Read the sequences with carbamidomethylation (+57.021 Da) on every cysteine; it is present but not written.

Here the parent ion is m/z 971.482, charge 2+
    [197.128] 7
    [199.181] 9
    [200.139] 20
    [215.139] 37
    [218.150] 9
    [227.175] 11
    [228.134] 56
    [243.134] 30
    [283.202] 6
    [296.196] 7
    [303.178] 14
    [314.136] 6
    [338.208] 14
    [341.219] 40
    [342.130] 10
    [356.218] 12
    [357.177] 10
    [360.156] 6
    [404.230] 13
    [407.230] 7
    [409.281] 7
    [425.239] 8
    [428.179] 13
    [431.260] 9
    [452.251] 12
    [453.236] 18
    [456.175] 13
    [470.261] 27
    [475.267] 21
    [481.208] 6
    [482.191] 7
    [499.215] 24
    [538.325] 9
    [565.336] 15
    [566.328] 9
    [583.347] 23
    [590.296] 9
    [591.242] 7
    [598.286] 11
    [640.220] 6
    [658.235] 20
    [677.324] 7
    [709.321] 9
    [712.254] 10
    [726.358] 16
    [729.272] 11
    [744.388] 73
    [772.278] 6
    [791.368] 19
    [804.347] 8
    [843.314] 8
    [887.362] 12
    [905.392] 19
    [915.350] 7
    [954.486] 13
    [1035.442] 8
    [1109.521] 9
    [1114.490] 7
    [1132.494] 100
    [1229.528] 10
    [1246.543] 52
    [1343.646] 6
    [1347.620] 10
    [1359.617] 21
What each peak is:
y10 1132.494
internal LN 228.134
y11 1246.543
internal ILN 341.219
a2 215.139
b2 243.134
b4 470.261
b5 583.347
y12 1359.617
y4 475.267
y2-H2O 200.139
internal PEDNSD 658.235
y7 791.368
b4-NH3 453.236
b5-H2O 565.336
b3-H2O 338.208
y3 404.230
internal NPED 456.175
b3 356.218
b4-H2O 452.251
internal IL 227.175
internal PED 342.130
y5 590.296
y2 218.150
internal IL-CO 199.181
y9 1035.442
y10-H2O 1114.490
y6 677.324
Top hit: EILNLINPEDNSDAWAK (near certain)
Molecular formula: C85H132N22O30
Calculated monoisotopic mass: 1940.9480 Da
Backbone bonds with an ion: 13 of 16
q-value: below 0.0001
Neutral mass: 1940.949 Da
Apparently also in the isolation window: ISSVQHDLDNLTMITNNLTEEQDQR [z=3] - y2 303.178, y6 804.347, y7 905.392, b10 1109.521, y11 1347.620

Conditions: Recorded for this sample: organism: Cuerna striata; material: spermatostyles (pooled from several males); extract: SDS-PAGE gel slice, in-gel tryptic digest; fraction: gel slice 2. Proteins were cut into peptides with trypsin. The instrument was Orbitrap Fusion Lumos.